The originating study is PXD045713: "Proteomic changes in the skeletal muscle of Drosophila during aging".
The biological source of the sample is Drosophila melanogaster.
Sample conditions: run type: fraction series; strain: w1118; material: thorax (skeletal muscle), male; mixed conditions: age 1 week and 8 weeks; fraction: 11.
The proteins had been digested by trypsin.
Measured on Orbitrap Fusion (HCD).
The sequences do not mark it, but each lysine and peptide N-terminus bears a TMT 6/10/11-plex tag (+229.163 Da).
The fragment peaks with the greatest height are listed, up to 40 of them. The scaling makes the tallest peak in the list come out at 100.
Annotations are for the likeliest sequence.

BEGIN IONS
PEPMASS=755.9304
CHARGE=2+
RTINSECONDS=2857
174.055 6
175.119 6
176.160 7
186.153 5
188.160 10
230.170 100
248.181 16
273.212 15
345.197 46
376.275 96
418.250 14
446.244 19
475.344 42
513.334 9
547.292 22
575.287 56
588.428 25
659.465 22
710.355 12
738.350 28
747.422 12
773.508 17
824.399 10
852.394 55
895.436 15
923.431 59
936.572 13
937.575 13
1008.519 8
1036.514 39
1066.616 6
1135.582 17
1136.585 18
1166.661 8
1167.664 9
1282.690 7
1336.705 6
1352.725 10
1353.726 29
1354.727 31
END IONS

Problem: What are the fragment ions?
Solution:
ion	m/z
y1	376.28
y2	475.34
y3	588.43
y4	659.47
y5	773.51
y6	936.57
y8	1166.66
b1	345.20
b2	446.24
b3	575.29
b4	738.35
b5	852.39
b6	923.43
b7	1036.51
b8	1135.58
a2	418.25
a3	547.29
a4	710.36
a5	824.40
a6	895.44
a7	1008.52
prec-NH3++	747.42
intact tag	230.17
y6 13C	937.58
b8 13C	1136.59
y8 13C	1167.66

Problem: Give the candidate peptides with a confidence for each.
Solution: {"DTEYNALVK": "firm"}